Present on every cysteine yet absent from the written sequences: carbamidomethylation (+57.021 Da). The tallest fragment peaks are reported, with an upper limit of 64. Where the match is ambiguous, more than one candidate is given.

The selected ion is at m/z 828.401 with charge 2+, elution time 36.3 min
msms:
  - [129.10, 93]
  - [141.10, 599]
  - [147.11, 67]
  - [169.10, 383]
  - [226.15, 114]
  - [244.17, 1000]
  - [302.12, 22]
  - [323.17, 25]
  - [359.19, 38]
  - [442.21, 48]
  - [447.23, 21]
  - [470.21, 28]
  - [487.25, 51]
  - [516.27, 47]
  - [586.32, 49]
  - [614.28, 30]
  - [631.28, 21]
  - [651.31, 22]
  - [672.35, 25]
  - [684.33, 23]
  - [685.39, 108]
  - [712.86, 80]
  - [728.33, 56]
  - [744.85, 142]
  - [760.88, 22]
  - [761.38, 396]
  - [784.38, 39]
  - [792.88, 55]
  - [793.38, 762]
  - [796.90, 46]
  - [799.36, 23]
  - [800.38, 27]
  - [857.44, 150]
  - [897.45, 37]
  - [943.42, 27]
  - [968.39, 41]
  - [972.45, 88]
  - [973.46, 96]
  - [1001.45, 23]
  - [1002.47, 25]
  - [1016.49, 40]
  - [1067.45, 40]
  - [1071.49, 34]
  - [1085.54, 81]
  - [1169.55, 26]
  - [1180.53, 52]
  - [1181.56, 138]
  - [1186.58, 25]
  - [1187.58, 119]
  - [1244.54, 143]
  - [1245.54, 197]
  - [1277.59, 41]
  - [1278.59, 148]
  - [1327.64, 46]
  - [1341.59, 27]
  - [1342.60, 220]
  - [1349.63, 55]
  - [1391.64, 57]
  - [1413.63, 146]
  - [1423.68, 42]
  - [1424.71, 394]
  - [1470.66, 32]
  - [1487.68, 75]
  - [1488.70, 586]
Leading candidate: APPGM[Oxidation]TLDGDVVQDPK
Assignment confidence: 0.99
Mods: oxidation on M5; Theoretical neutral mass: 1654.7872 Da; Share of listed intensity explained: 43%; Cleavages seen: 13 of 15; Organism: Sordaria macrospora; Neutral mass: 1654.787 Da
Fragment assignments:
129.10 → y1-18
141.10 → a2
147.11 → y1
169.10 → b2
226.15 → y2-18
244.17 → y2
302.12 → internal PGM[Oxidation]
323.17 → b4
359.19 → y3
442.21 → a5
470.21 → b5
487.25 → y4
586.32 → y5
631.28 → internal PGM[Oxidation]TLD
684.33 → b7
685.39 → y6
760.88 → y15-64^2
784.38 → y15-17^2
792.88 → y15^2
799.36 → b8
857.44 → y8
972.45 → y9
1085.54 → y10
1169.55 → b12
1186.58 → y11
1470.66 → y14-17
1487.68 → y14

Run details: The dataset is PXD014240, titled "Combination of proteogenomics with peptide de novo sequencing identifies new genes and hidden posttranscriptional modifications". Organism of origin: Sordaria macrospora. Recorded for this sample: strain: R19027 (wild type); genotype: wild type; genome: PRJNA391581; material: mycelium; time: 7 days; medium: BMM liquid medium; method: trypsin digestion, pH 8. The proteins had been digested by trypsin.